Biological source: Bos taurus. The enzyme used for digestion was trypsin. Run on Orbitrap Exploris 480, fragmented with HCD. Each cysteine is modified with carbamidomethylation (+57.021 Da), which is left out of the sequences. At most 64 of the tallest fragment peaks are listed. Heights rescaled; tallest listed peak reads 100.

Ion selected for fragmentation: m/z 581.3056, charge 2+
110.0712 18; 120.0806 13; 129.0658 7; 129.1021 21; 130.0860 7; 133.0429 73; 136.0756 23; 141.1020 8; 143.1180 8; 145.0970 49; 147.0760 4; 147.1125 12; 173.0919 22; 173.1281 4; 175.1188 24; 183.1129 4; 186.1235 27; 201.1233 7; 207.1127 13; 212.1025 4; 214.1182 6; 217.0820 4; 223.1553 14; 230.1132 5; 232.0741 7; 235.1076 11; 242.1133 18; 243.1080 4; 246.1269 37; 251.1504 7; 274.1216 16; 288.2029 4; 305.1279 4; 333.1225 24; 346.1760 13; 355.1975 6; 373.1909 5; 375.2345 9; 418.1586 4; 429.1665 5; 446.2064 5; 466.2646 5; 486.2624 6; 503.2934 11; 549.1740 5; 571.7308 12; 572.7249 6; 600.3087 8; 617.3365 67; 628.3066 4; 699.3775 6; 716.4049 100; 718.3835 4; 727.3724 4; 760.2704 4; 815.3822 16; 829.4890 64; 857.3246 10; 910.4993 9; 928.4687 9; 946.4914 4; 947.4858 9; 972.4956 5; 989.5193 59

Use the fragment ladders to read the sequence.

The neutral mass is 1160.597 Da for the 2+ precursor at m/z 581.3056.

y series read C-terminus first; origin at water plus a proton (19.018):
y1 175.1188: +156.1010 = R
y2 288.2029: +113.0841 = L/I
y3 375.2345: +87.0316 = S
y4 503.2934: +128.0589 = Q
y5 617.3365: +114.0431 = N
y6 716.4049: +99.0684 = V
y7 829.4890: +113.0841 = L/I
y8 989.5193: +160.0303 = C(+57.02)
How far from the last y ion to MH+? 172.08 = possibly A + T (order not shown)

b series read N-terminus first; origin at a proton (1.007):
b2 173.0919: +172.0846 = possibly A + T (order not shown)
b3 333.1225: +160.0306 = C(+57.02)
b4 446.2064: +113.0839 = L/I

The steps fix <172.0846>CLVNQSLR, where a mass stands for residues that they leave open. Read L as L or I.

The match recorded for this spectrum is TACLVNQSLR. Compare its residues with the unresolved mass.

TA accounts for the 172.0846 gap (calc. 172.085).
Peptide mass: 1160.597 Da (calculated).

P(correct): 99%
Interpreted peaks: 175.12 [y1]; 288.20 [y2]; 375.23 [y3]; 503.29 [y4]; 617.34 [y5]; 716.40 [y6]; 829.49 [y7]; 989.52 [y8]; 173.09 [b2]; 333.12 [b3]; 446.21 [b4]; 486.26 [y4-NH3]; 600.31 [y5-NH3]; 699.38 [y6-NH3]; 972.50 [y8-NH3]; 145.10 [a2]; 305.13 [a3]; 173.13 [internal SL-CO]; 183.11 [internal SL-H2O]; 186.12 [internal VN-CO]; 201.12 [internal SL]; 214.12 [internal VN]; 232.07 [internal AC]; 243.11 [internal NQ]; 246.13 [internal CL-CO]; 274.12 [internal CL]; 373.19 [internal CLV]; 133.04 [imm. C(cam)]